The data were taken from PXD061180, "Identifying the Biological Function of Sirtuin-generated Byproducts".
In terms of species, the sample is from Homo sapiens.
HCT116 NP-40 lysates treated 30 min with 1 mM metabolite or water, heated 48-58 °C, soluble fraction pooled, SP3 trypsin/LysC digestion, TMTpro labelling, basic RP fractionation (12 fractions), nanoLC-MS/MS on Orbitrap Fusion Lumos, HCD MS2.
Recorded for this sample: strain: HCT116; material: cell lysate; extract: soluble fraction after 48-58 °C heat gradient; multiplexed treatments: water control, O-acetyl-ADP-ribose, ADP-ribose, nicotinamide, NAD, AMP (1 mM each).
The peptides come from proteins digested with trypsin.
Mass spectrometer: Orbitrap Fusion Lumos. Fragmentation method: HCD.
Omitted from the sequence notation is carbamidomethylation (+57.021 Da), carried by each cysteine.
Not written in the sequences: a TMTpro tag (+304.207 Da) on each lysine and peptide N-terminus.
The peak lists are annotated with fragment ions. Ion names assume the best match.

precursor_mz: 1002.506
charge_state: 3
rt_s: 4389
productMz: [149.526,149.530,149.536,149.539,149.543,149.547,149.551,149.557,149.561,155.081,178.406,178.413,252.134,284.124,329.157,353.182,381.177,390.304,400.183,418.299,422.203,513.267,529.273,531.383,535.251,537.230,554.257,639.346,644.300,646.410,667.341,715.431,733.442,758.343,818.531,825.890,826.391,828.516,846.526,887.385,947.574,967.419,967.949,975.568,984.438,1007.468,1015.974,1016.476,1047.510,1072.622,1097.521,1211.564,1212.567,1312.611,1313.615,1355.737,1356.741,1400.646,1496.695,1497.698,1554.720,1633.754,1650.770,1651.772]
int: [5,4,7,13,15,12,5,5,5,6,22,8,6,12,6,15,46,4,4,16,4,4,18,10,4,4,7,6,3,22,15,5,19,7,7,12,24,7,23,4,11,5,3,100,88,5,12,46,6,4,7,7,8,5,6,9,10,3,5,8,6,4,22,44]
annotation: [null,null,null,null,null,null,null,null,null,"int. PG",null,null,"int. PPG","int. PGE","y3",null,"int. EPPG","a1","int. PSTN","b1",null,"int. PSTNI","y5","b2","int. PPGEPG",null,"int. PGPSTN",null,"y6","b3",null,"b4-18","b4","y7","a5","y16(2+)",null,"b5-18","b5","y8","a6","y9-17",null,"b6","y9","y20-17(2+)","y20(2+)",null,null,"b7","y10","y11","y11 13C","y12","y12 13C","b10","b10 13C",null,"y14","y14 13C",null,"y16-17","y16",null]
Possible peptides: {"LLDSLEPPGEPGPSTNIPENDTVD(-h2o)GR": 0.75, "LLDSLEPPGEPGPSTNIPENDT(-h2o)VDGR": 0.10}
The peaks do not settle the modification site.
Protein match: Protein TFG (TFG, Q92734)
Position in protein: 119-144
Species: Homo sapiens